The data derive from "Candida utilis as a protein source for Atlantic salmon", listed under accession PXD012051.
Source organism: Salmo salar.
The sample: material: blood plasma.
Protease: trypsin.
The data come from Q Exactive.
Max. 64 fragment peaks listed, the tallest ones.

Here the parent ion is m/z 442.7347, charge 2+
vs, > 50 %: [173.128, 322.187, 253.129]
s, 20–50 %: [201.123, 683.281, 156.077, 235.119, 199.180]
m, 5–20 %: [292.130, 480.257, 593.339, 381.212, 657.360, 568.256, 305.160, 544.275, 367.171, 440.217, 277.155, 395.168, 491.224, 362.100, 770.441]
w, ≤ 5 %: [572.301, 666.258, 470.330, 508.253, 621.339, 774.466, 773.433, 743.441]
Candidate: SGFLLNPH - 99%
Mods: none
Elemental formula: C41H61N11O11
Theoretical neutral mass: 883.4552 Da
Mass error: -0.4 ppm
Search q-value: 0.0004
Protein: Complement C1q subcomponent subunit C (c1qc, A0ABM3CI90)
Measured neutral mass: 883.455 Da
Marked peaks:
y2 253.129
y1 156.077
y2-H2O 235.119
b3 292.130
y4 480.257
y5 593.339
y3 367.171